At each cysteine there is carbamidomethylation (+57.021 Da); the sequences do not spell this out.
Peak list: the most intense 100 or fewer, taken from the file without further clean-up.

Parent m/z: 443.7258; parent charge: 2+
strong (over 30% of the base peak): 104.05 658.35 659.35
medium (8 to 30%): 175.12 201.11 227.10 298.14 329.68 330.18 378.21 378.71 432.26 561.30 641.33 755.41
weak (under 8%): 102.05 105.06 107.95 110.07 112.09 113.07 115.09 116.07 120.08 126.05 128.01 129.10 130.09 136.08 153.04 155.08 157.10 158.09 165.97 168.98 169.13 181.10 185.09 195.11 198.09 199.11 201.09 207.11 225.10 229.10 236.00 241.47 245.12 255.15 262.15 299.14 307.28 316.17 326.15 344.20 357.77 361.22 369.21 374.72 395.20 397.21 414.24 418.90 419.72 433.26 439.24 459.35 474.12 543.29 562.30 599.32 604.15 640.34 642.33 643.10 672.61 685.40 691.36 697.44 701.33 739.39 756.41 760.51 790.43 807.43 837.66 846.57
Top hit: MPPEAVSR
Estimated confidence: 0.99
Mods: none; Precursor mass error: -0.9 ppm; Share of listed intensity explained: 83%; Measured neutral mass: 885.437 Da
Annotated peaks: 658.35 = y6 | 104.05 = imm M | 659.35 = y6 iso1 | 432.26 = y4 | 329.68 = y6++ | 378.21 = y7++ | 561.30 = y5 | 298.14 = internal-PEA | 755.41 = y7 | 175.12 = y1 | 201.11 = a2 | 378.71 = y7++ iso1 | 330.18 = y6++ iso1 | 227.10 = internal-PE | 641.33 = y6-NH3 | 199.11 = internal-PE-CO | 756.41 = y7 iso1 | 397.21 = internal-PEAV | 640.34 = y6-H2O | 245.12 = y2-NH3 | 562.30 = y5 iso1 | 433.26 = y4 iso1 | 262.15 = y2 | 229.10 = b2 | 361.22 = y3 | 112.09 = imm R-NH3 | 543.29 = y5-H2O | 344.20 = y3-NH3 | 299.14 = internal-PEA iso1 | 326.15 = b3 | 642.33 = y6-NH3 iso1 | 201.09 = internal-EA | 414.24 = y4-H2O | 195.11 = internal-PP | 158.09 = y1-NH3 | 102.05 = imm E | 105.06 = imm M iso1

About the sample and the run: Recorded for this sample: run type: standard. Fragmentation type: HCD. These are synthetic peptides, not a digest.